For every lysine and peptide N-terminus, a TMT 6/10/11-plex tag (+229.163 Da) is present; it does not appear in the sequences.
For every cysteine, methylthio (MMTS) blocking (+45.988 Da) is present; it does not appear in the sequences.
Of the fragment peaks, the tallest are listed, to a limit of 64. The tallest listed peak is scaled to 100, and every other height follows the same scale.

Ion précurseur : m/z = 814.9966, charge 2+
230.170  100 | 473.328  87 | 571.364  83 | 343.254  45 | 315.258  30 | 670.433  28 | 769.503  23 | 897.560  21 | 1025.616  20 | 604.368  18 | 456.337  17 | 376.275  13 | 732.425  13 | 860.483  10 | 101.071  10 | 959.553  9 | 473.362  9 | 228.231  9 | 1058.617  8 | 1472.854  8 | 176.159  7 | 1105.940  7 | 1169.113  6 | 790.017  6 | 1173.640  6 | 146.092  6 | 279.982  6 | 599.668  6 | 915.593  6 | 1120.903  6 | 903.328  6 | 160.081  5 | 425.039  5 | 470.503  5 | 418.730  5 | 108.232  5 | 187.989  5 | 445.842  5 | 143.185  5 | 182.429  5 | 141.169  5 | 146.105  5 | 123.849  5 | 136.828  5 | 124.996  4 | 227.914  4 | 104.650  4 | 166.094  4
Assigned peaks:
Q immonium 101.071
cleaved tag 230.170
a1 315.258
b1 343.254
y1 376.275
b2 456.337
y2 473.328
b3 571.364
y3 604.368
b4 670.433
y4 732.425
b5 769.503
y5 860.483
b6 897.560
y6 959.553
b7 1025.616
y7 1058.617
y8 1173.640
What it could be:
1. ILDVVQQMPK, probability 99%
Chemical formula: C68[13C]8H131N15[15N]2O19S
Calculated monoisotopic mass: 1627.9737 Da
Precursor error: +3.0 ppm
Share of listed intensity explained: 76%
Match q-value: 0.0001
From protein: NADH dehydrogenase [ubiquinone] 1 alpha subcomplex subunit 5 (NDUFA5, A0A5F9C8N4)
Residues: 57-66
Measured neutral mass: 1627.979 Da

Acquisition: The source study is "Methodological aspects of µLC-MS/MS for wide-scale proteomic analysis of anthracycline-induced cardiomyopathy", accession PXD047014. Taxonomy: Oryctolagus cuniculus. Sample details: strain: New Zealand White; material: left ventricular myocardium; tmt channels: daunorubicin-treated and saline control, 3 animals each. Cleaved with trypsin. The mass spectrometer used was Q Exactive, with HCD as the fragmentation method.